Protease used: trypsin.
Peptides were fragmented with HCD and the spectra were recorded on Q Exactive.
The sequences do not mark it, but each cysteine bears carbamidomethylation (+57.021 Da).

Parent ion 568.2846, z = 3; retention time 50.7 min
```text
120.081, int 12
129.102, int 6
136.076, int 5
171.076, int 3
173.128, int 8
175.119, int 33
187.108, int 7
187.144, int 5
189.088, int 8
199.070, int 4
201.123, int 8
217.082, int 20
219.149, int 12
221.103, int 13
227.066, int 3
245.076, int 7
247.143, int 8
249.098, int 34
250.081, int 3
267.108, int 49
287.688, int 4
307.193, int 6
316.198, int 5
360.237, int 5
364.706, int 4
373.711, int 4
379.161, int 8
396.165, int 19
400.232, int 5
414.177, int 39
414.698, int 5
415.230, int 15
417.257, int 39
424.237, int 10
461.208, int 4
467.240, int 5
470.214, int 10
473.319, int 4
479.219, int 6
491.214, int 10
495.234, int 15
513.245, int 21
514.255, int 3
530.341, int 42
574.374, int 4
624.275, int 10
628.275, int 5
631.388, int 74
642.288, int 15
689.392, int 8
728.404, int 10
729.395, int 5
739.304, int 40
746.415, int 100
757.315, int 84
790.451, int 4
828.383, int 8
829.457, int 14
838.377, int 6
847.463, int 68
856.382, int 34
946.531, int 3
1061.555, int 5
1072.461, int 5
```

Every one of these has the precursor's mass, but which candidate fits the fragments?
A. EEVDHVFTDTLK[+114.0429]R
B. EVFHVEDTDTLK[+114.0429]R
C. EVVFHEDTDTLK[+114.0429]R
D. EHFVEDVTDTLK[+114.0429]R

EHFVEDVTDTLK[+114.0429]R, choice D. b and y ions that find a matching peak: 12 for A, 13 for B, 12 for C and 20 for D.

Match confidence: confident, 99%
Peak identities: 175.119 y1; 417.257 y2; 530.341 y3; 631.388 y4; 316.198 y4 2+; 746.415 y5; 373.711 y5 2+; 847.463 y6; 424.237 y6 2+; 946.531 y7; 1061.555 y8; 267.108 b2; 414.177 b3; 513.245 b4; 642.288 b5; 757.315 b6; 379.161 b6 2+; 856.382 b7; 479.219 b8 2+; 1072.461 b9; 400.232 y2-NH3; 307.193 y4-H2O 2+; 728.404 y5-H2O; 729.395 y5-NH3; 364.706 y5-H2O 2+; 829.457 y6-H2O; 415.230 y6-H2O 2+; 249.098 b2-H2O; 396.165 b3-H2O; 495.234 b4-H2O; 624.275 b5-H2O; 739.304 b6-H2O; 838.377 b7-H2O; 470.214 b8-H2O 2+; 828.383 a7; 173.128 int. VT-CO; 189.088 int. TD-CO; 199.070 int. TD-H2O; 201.123 int. VT; 217.082 int. TD; 219.149 int. FV-CO; 227.066 int. ED-H2O; 245.076 int. ED; 247.143 int. FV; 491.214 int. FVED; 120.081 immonium F